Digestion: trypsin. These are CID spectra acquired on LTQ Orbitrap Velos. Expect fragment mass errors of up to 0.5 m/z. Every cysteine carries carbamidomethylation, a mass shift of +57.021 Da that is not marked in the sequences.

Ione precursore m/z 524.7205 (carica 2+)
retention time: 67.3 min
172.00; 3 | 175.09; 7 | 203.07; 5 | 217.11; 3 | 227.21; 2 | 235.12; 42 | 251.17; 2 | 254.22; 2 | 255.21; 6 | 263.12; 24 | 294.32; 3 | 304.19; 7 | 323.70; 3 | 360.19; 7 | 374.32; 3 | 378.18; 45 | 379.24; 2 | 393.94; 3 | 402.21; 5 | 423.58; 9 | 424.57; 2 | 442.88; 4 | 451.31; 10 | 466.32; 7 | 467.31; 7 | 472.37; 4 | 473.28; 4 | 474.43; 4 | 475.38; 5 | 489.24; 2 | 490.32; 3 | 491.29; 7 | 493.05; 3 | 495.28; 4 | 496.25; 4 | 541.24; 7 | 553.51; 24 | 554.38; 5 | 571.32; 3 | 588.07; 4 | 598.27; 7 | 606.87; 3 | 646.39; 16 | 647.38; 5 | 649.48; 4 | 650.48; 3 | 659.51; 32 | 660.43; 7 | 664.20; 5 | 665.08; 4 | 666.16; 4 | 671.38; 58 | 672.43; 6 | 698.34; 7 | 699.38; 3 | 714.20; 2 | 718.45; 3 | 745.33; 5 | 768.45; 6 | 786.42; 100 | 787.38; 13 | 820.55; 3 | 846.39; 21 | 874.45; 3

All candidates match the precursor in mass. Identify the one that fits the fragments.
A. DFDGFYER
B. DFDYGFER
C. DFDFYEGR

B.

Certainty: secure, 99%
Marked peaks: {"175.09": "y1", "235.12": "a2", "263.12": "b2", "304.19": "y2", "360.19": "b3-H2O", "378.18": "b3", "379.24": "b3 isotope", "451.31": "y3", "490.32": "y4-H2O", "491.29": "y4-NH3", "541.24": "b4", "598.27": "b5", "671.38": "y5", "672.43": "y5 isotope", "745.33": "b6", "768.45": "y6-H2O", "786.42": "y6", "787.38": "y6 isotope", "846.39": "a7", "874.45": "b7"}